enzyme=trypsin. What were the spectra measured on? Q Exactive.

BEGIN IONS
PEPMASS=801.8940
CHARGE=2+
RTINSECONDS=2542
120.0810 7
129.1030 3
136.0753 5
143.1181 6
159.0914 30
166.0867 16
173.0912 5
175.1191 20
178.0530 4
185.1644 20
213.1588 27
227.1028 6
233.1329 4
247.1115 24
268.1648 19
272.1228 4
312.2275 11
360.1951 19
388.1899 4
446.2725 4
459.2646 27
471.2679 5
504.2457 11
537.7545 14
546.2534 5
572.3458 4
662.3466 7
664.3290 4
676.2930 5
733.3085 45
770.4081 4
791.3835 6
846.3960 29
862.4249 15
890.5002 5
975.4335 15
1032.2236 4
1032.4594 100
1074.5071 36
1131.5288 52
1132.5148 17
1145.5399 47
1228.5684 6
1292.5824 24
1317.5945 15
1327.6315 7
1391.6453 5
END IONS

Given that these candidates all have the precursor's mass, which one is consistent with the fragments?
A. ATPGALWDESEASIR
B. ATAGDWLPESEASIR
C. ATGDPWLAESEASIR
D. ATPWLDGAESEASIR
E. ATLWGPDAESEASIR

ATLWGPDAESEASIR, listed as E. Compare the matched b and y ions: 6 for A, 6 for B, 7 for C, 7 for D and 10 for E.

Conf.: near certain
Fragment assignments: imm(W) (159.0914), b2+ (173.0912), y1+ (175.1191), b3-H2O+ (268.1648), y4+ (446.2725), y10++ (537.7545), y6+ (662.3466), y7+ (791.3835), y8+ (862.4249), y10+ (1074.5071), y11+ (1131.5288), y12+ (1317.5945)